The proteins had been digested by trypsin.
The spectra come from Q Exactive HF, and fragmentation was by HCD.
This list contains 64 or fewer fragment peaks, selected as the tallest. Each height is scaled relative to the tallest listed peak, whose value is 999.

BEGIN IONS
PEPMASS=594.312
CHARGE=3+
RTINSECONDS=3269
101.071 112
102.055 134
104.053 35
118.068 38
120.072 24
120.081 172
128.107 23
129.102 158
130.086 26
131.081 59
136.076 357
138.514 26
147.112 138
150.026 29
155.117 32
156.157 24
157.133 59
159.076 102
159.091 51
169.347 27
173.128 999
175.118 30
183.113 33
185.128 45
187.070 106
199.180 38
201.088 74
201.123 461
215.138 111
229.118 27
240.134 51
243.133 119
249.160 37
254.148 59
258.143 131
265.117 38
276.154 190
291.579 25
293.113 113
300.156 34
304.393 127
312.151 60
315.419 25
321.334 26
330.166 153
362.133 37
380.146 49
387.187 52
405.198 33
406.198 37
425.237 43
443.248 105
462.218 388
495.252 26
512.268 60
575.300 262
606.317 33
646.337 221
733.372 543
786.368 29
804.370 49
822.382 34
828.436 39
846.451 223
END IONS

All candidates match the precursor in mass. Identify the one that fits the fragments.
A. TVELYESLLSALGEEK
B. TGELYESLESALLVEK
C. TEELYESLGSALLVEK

A = TVELYESLLSALGEEK. How many b and y ions does each candidate match? 13 for A, 3 for B and 2 for C.

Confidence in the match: 99%
What each peak is:
102.06	imm(E)
129.10	y1-H2O
130.09	y1-NH3
131.08	internal SA-CO
136.08	imm(Y)
147.11	y1
157.13	internal AL-CO
159.08	internal SA
173.13	a2
183.11	b2-H2O
185.13	internal AL
187.07	internal GE
201.12	b2
215.14	internal EL-CO
229.12	internal VE
243.13	internal EL
258.14	y2-H2O
265.12	internal YE-CO
276.15	y2
293.11	internal YE
300.16	internal LGE
312.15	b3-H2O
330.17	b3
362.13	internal YES-H2O
380.15	internal YES
387.19	y3-H2O
405.20	y3
406.20	internal ELY
425.24	b4-H2O
443.25	b4
462.22	y4
575.30	y5
606.32	b5
646.34	y6
733.37	y7
804.37	b7-H2O
822.38	b7
828.44	y8-H2O
846.45	y8